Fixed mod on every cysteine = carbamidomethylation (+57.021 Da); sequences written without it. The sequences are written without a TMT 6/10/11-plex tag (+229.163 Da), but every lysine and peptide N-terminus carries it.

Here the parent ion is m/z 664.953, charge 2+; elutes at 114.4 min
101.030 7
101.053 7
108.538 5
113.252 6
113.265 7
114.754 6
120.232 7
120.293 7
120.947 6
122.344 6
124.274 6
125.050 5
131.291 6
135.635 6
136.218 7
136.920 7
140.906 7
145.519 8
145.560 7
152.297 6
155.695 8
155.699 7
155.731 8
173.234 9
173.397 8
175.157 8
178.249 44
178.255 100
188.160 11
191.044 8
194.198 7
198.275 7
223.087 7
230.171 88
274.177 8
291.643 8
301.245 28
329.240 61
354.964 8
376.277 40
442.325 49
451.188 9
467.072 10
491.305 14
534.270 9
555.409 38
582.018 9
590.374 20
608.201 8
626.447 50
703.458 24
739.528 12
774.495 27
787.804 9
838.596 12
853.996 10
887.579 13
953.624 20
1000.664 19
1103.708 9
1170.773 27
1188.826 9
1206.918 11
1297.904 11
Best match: VLLALVDK (confidence 99%)
PTMs: only the fixed ones
Cleavages seen: 7 of 7
Precursor neutral mass: 1327.891 Da
Stretches of unproven order: none
Peak assignments:
101.030 7 unassigned
101.053 7 unassigned
108.538 5 unassigned
113.252 6 unassigned
113.265 7 unassigned
114.754 6 unassigned
120.232 7 unassigned
120.293 7 unassigned
120.947 6 unassigned
122.344 6 unassigned
124.274 6 unassigned
125.050 5 unassigned
131.291 6 unassigned
135.635 6 unassigned
136.218 7 unassigned
136.920 7 unassigned
140.906 7 unassigned
145.519 8 unassigned
145.560 7 unassigned
152.297 6 unassigned
155.695 8 unassigned
155.699 7 unassigned
155.731 8 unassigned
173.234 9 unassigned
173.397 8 unassigned
175.157 8 unassigned
178.249 44 unassigned
178.255 100 unassigned
188.160 11 unassigned
191.044 8 unassigned
194.198 7 unassigned
198.275 7 unassigned
223.087 7 unassigned
230.171 88 intact tag
274.177 8 unassigned
291.643 8 unassigned
301.245 28 a1+
329.240 61 b1+
354.964 8 unassigned
376.277 40 y1+
442.325 49 b2+
451.188 9 unassigned
467.072 10 unassigned
491.305 14 y2+
534.270 9 unassigned
555.409 38 b3+
582.018 9 unassigned
590.374 20 y3+
608.201 8 unassigned
626.447 50 b4+
703.458 24 y4+
739.528 12 b5+
774.495 27 y5+
787.804 9 unassigned
838.596 12 b6+
853.996 10 unassigned
887.579 13 y6+
953.624 20 b7+
1000.664 19 y7+
1103.708 9 unassigned
1170.773 27 unassigned
1188.826 9 unassigned
1206.918 11 unassigned
1297.904 11 unassigned

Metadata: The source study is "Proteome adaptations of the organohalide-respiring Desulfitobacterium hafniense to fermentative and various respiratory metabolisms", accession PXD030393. Source organism: Desulfitobacterium hafniense DCB-2. Recorded for this sample: strain: DCB-2; material: cells; extract: OFF-Gel peptide fraction; fraction: 03. Digest: trypsin. Tandem mass spectra were obtained on Orbitrap Fusion Lumos by means of HCD fragmentation.